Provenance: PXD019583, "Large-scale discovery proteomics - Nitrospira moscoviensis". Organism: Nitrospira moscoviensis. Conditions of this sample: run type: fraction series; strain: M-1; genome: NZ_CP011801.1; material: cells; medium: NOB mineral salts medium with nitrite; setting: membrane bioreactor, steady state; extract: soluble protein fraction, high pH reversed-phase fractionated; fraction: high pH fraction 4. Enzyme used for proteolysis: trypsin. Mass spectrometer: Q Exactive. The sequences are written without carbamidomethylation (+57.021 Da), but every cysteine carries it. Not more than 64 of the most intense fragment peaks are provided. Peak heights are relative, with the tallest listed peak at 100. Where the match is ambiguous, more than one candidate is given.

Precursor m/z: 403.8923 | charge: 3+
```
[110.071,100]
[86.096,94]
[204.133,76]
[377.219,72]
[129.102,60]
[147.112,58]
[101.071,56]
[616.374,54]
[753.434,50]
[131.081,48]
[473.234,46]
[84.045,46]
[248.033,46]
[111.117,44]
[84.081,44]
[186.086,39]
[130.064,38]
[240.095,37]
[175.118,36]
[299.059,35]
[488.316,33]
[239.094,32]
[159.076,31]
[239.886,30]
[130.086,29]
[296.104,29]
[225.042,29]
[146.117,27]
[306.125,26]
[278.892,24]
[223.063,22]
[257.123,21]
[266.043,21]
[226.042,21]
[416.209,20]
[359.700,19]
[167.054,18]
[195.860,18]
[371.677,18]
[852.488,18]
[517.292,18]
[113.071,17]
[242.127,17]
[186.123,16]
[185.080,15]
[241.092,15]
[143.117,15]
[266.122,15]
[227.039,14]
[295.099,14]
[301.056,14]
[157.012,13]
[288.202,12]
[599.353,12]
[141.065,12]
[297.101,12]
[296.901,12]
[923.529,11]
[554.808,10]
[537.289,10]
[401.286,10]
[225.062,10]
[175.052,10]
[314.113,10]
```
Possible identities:
1. TGQAVHQSLLR: near certain
Modified residues: none; Theoretical neutral mass: 1208.6626 Da; Precursor mass error: -6.2 ppm; Matched intensity: 40%; Bonds covered: 10 of 10; Residues the ladder does not order: none
Ions assigned:
m/z 84.045: Imm-Q-NH3
m/z 86.096: Imm-L/I
m/z 101.071: Imm-Q
m/z 110.071: Imm-H
m/z 131.081: a2
m/z 141.065: b2-H2O
m/z 159.076: b2
m/z 175.118: y1
m/z 257.123: internal GQA
m/z 288.202: y2
m/z 377.219: y6^2
m/z 401.286: y3
m/z 488.316: y4
m/z 517.292: y9-H2O^2
m/z 554.808: y10^2
m/z 599.353: y5-NH3
m/z 616.374: y5
m/z 753.434: y6
m/z 852.488: y7
m/z 923.529: y8